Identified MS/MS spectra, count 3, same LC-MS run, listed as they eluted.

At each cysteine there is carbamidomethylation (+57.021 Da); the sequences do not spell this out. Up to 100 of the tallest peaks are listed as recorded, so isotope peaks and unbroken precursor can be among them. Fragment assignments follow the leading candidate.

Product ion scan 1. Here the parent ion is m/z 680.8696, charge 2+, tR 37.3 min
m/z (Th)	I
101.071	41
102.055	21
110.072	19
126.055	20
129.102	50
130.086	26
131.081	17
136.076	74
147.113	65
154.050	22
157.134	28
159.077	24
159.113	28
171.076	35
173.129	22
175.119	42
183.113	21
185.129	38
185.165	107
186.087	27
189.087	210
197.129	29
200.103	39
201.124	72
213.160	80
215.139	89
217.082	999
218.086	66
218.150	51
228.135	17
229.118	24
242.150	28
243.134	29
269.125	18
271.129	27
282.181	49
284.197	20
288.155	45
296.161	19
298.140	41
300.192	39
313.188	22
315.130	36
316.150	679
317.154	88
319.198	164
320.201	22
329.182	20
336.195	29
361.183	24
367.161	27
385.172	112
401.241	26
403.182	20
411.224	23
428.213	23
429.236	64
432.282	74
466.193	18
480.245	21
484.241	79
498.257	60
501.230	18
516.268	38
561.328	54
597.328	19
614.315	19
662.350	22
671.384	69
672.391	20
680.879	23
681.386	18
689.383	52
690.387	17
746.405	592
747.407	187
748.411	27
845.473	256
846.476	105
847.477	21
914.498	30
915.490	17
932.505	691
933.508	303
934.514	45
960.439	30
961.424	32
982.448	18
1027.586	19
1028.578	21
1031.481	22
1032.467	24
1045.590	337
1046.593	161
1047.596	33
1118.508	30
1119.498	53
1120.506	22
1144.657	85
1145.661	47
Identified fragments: 147.113: y1; 218.150: y2; 319.198: y3; 432.282: y4; 561.328: y5; 689.383: y6; 746.405: y7; 845.473: y8; 932.505: y9; 1045.590: y10; 1144.657: y11; 217.082: b2; 316.150: b3; 429.236: b4; 516.268: b5; 129.102: y1-18; 130.086: y1-17; 201.124: y2-17; 914.498: y9-18; 1027.586: y10-18; 298.140: b3-18; 411.224: b4-18; 498.257: b5-18; 597.328: b6-18; 189.087: a2; 288.155: a3; 401.241: a4; 185.165: int. VL-28; 186.087: int. GQ; 197.129: int. IT-18; 213.160: int. VL; 215.139: int. IT; 229.118: int. EV; 243.134: int. EI; 282.181: int. VLS-18; 300.192: int. VLS; 315.130: int. GQE; 428.213: int. GQEI; 101.071: imm. Q; 102.055: imm. E; 218.086: b2 isotope; 317.154: b3 isotope; 320.201: y3 isotope; 690.387: y6 isotope; 747.407: y7 isotope; 748.411: y7 2nd isotope; 846.476: y8 isotope; 847.477: y8 2nd isotope; 933.508: y9 isotope; 934.514: y9 2nd isotope; 1046.593: y10 isotope; 1047.596: y10 2nd isotope; 1145.661: y11 isotope
Best match: SEVLSVGQEITAK, probability 0.99
Calculated monoisotopic mass: 1359.7246 Da; Backbone bonds with an ion: 11 of 12; From protein: 30S ribosomal protein S1 (rpsA, Q0KDH6); Protein positions: 237-249; Taxon: Cupriavidus necator; Neutral mass: 1359.725 Da

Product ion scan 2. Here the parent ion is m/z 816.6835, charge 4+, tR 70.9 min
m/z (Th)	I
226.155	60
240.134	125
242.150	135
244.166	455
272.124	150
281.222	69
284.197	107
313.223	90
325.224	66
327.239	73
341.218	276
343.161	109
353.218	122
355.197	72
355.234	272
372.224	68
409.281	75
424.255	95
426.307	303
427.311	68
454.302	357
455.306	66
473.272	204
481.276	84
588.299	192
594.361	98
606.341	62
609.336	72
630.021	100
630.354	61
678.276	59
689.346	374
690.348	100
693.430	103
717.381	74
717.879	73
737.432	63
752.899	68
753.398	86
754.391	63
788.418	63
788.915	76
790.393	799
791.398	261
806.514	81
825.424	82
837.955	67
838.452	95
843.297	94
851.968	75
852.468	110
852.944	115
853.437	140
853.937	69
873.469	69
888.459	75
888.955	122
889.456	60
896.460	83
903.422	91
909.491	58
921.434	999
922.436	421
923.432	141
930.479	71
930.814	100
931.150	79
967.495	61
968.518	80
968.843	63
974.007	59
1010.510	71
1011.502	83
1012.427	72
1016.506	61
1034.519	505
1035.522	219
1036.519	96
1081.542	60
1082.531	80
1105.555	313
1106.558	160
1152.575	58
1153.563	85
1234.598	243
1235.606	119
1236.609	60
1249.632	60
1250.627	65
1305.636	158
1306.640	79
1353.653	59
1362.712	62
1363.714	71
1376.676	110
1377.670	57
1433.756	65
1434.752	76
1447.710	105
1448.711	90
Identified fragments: 244.166: y2; 372.224: y3; 473.272: y4; 588.299: y5; 689.346: y6; 790.393: y7; 921.434: y8; 1034.519: y9; 1105.555: y10; 1234.598: y11; 1305.636: y12; 1376.676: y13; 1447.710: y14; 284.197: b3; 341.218: b4; 454.302: b5; 693.430: b8; 806.514: b9; 851.968: b17(2+); 226.155: y2-18; 355.197: y3-17; 903.422: y8-18; 1016.506: y9-18; 313.223: a4; 426.307: a5; 240.134: int. PAA; 242.150: int. AGL; 272.124: int. AAE; 343.161: int. AAAE; 353.218: int. LPAA; 424.255: int. PAAIA; 427.311: a5 isotope; 455.306: b5 isotope; 690.348: y6 isotope; 791.398: y7 isotope; 852.468: b17(2+) isotope; 922.436: y8 isotope; 923.432: y8 2nd isotope; 1035.522: y9 isotope; 1036.519: y9 2nd isotope; 1106.558: y10 isotope; 1235.606: y11 isotope; 1236.609: y11 2nd isotope; 1306.640: y12 isotope; 1377.670: y13 isotope; 1448.711: y14 isotope
Best match: LVAGLPAAIANAKPDNWLAAAEAIMTTDTQPK as its M+1 isotope, probability 0.98
Calculated monoisotopic mass: 3261.7067 Da; Backbone bonds with an ion: 19 of 31; From protein: Arginine biosynthesis bifunctional protein ArgJ (argJ, Q0K6N4); Protein positions: 131-162; Taxon: Cupriavidus necator; Neutral mass: 3262.705 Da (M+1 peak)

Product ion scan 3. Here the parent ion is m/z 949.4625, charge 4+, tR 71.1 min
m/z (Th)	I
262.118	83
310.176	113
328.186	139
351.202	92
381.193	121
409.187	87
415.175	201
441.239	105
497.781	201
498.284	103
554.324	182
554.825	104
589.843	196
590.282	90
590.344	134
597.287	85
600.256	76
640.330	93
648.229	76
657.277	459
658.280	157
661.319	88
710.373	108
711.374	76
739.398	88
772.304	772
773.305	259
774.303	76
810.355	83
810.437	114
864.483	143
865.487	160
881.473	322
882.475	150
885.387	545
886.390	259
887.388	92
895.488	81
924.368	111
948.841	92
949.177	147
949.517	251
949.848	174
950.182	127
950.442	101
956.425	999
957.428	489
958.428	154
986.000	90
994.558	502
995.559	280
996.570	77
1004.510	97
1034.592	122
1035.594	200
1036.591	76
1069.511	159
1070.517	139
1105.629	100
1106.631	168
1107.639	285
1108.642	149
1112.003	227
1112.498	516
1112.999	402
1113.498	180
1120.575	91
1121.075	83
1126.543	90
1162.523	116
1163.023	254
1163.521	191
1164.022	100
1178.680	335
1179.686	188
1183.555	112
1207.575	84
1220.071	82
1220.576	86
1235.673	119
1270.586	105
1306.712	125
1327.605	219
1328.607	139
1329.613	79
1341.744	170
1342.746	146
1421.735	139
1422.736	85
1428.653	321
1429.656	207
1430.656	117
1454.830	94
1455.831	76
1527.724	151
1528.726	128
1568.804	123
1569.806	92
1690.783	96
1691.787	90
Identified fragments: 1527.724: y29(2+); 640.330: b6; 739.398: b7; 810.437: b8; 881.473: b9; 441.239: b9(2+); 994.558: b10; 497.781: b10(2+); 1107.639: b11; 554.324: b11(2+); 1178.680: b12; 589.843: b12(2+); 1341.744: b13; 1454.830: b14; 597.287: int. PEEVAA; 498.284: b10(2+) isotope; 554.825: b11(2+) isotope; 590.344: b12(2+) isotope; 882.475: b9 isotope; 995.559: b10 isotope; 996.570: b10 2nd isotope; 1108.642: b11 isotope; 1179.686: b12 isotope; 1342.746: b13 isotope; 1455.831: b14 isotope
Best match: VGKPEEVAALIAYLCSEDAAYVTGSNIAINGGQHM(+15.99)Q as its M+2 isotope, probability 0.85
Calculated monoisotopic mass: 3791.8135 Da; Backbone bonds with an ion: 9 of 35; From protein: Beta-ketoacyl-ACP reductase (BJN34_11080, A0A1U9UPA3); Protein positions: 212-247; Taxon: Cupriavidus necator; Neutral mass: 3793.821 Da (M+2 peak)

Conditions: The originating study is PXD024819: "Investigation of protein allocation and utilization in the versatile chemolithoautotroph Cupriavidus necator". The sample derives from Cupriavidus necator H16. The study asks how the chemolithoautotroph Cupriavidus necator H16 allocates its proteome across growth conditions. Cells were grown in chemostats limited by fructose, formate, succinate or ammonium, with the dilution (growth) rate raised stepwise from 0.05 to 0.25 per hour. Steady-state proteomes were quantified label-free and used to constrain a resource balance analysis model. Recorded for this sample: strain: H16 (DSM 428); genome: GCA_000009285.2; material: whole cells; setting: chemostat steady state; medium: minimal medium, ammonium limitation (fructose carbon source); dilution rate: 0.20 per hour. The digesting enzyme was trypsin. Tandem mass spectra were obtained on Q Exactive HF by means of HCD fragmentation.